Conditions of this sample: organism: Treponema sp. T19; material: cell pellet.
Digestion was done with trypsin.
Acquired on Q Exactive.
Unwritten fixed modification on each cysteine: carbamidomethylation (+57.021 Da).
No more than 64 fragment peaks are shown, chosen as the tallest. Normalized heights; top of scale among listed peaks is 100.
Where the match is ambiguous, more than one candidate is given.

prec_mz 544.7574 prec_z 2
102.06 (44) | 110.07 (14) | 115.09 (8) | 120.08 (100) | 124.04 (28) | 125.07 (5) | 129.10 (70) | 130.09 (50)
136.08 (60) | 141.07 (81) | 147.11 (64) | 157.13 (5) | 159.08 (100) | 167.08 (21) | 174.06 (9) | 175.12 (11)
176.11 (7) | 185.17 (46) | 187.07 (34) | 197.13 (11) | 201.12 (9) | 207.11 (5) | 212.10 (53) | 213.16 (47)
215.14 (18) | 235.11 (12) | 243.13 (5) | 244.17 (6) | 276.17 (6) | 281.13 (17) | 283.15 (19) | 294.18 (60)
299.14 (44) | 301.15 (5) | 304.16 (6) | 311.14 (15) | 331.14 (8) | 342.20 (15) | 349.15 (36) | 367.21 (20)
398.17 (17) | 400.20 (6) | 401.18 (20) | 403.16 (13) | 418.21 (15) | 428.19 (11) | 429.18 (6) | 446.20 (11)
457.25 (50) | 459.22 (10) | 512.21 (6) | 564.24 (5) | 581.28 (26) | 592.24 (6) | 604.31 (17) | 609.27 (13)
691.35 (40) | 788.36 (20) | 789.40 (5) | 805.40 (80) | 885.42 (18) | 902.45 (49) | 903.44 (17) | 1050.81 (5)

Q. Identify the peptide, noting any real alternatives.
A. GEPNSFYFK, probability 0.99

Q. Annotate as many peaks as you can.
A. 159.08 [a2]; 120.08 [imm(F)]; 805.40 [y6]; 129.10 [y1-18]; 147.11 [y1]; 294.18 [y2]; 136.08 [imm(Y)]; 212.10 [internal-PN]; 457.25 [y3]; 130.09 [y1-17]; 902.45 [y7]; 299.14 [internal-PNS]; 102.06 [imm(E)]; 691.35 [y5]; 349.15 [internal-NSF]; 187.07 [b2]; 788.36 [y6-17]; 283.15 [internal-FY-28]; 885.42 [y7-17]; 604.31 [y4]; 398.17 [b4]; 281.13 [internal-PNS-18]; 311.14 [internal-FY]; 609.27 [internal-PNSFY]; 235.11 [internal-SF]; 446.20 [internal-PNSF]; 331.14 [internal-NSF-18]; 512.21 [internal-NSFY]; 276.17 [y2-18]; 207.11 [internal-SF-28]

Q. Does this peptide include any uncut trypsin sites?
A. No site was missed.

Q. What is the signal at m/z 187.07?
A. For m/z 187.07, the assignment is b2: the first 2 residues (GE), charge 1+.